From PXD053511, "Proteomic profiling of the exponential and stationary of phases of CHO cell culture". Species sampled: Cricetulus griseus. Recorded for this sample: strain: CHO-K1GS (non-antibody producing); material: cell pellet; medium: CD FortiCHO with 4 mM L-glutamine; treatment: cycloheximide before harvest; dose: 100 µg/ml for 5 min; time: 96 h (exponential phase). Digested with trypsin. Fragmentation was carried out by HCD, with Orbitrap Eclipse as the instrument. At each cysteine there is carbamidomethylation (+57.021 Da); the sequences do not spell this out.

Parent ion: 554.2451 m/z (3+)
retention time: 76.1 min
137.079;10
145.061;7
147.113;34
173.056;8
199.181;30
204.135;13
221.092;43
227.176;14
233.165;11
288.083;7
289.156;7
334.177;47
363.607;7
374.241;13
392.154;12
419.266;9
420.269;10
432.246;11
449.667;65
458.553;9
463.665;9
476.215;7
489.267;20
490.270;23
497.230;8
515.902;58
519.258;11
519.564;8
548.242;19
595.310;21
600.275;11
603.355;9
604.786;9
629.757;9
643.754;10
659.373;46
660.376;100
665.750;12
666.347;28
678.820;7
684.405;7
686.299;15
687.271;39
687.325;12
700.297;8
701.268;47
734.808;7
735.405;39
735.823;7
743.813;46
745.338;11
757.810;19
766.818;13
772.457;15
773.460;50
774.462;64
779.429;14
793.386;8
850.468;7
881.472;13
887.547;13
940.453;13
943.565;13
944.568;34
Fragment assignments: none
Peptide matches: none found
Measured neutral mass: 1659.713 Da